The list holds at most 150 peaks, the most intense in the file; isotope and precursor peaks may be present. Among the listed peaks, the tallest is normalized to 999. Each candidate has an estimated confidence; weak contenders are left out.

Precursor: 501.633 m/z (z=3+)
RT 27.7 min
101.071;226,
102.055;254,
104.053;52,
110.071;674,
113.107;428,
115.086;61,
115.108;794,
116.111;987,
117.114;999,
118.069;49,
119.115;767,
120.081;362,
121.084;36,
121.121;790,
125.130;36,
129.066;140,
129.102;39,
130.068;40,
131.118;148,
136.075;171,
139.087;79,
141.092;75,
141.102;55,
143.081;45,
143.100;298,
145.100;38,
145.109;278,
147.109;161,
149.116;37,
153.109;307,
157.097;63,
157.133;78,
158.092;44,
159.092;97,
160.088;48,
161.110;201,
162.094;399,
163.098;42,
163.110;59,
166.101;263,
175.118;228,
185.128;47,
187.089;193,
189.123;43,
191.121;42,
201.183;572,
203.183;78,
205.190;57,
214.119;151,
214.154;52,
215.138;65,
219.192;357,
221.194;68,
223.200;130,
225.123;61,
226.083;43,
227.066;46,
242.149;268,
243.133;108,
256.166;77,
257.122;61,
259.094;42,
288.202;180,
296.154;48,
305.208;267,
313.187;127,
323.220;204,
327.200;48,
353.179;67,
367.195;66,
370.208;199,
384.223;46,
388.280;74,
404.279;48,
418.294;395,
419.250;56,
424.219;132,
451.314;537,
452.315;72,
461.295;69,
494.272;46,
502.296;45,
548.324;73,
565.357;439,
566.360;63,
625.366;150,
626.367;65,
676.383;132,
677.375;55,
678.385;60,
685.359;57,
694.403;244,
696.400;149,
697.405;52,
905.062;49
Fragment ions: y1 +K[+304.2054] (451.314), y2 +N (565.357), y3 +E (694.403), b2 +LQ (242.149), b3 +Q (370.208), b6 +IAA (625.366), b7 +A (696.400), y2-NH3 (548.324), y3-H2O (676.383), y3-NH3 (677.375), b2-NH3 (225.123), b3-NH3 (353.179), b7-H2O (678.385), a2 (214.154), internal-AAA (214.119), internal-IAA (256.166), internal-QIA (313.187), internal-IAAA (327.200), internal-QIAA (384.223), Imm-Q (101.071), Imm-E (102.055), reporter ion (113.107), reporter ion (115.108), reporter ion (116.111), reporter ion (117.114), reporter ion (119.115), reporter ion (121.121), y1 isotope (452.315), y2 isotope (566.360), b6 isotope (626.367), b7 isotope (697.405)
Interpretation: LQQIAAALENK[+304.2054], probability 0.99
Modifications: an iTRAQ 8-plex tag on K11
Formula: C59[13C]7H115N18[15N]O20
Theoretical neutral mass: 1501.8771 Da
Explained intensity: 50%
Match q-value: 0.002
Measured neutral mass: 1501.877 Da

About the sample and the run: Cleaved with trypsin. Acquired on Q Exactive.